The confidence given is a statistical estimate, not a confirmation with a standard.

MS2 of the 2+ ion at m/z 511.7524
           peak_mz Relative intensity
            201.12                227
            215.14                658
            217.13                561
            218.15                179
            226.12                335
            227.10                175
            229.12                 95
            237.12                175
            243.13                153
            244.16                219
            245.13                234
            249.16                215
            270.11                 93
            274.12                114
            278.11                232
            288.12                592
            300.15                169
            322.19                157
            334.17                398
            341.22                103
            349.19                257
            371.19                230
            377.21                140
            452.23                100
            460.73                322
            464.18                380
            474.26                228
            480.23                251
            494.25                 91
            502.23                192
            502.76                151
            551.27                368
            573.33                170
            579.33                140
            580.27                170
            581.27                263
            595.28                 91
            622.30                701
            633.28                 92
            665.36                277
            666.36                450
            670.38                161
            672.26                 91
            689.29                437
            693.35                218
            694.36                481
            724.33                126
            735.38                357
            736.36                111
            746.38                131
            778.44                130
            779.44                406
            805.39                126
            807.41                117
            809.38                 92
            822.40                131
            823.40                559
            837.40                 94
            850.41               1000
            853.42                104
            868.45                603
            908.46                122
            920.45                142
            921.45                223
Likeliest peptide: TADLAAMMAK
Match probability: 0.99
Other contenders: -
Modified residues: none | Molecular formula: C42H75N11O14S2 | Cleavages seen: 8 of 9 | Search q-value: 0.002 | Measured neutral mass: 1021.490 Da | Stretches of unproven order: A9-K10
Peak annotations: 201.12 y2-NH3 | 218.15 y2 | 270.11 b3-H2O | 274.12 internal AAM | 288.12 b3 | 300.15 internal ADL | 349.19 y3 | 371.19 internal ADLA | 480.23 y4 | 551.27 y5 | 622.30 y6 | 735.38 y7 | 850.41 y8 | 921.45 y9

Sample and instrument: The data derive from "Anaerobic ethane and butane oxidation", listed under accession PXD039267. Experimental condition: organism: enrichment culture dominated by Candidatus Alkanivorans nitratireducens; material: enrichment culture cells; treatment: butane and nitrate; time: Phase 1 (nitrate reduction); setting: anaerobic bioreactor. For digestion, trypsin was used. Measured on Q Exactive (HCD).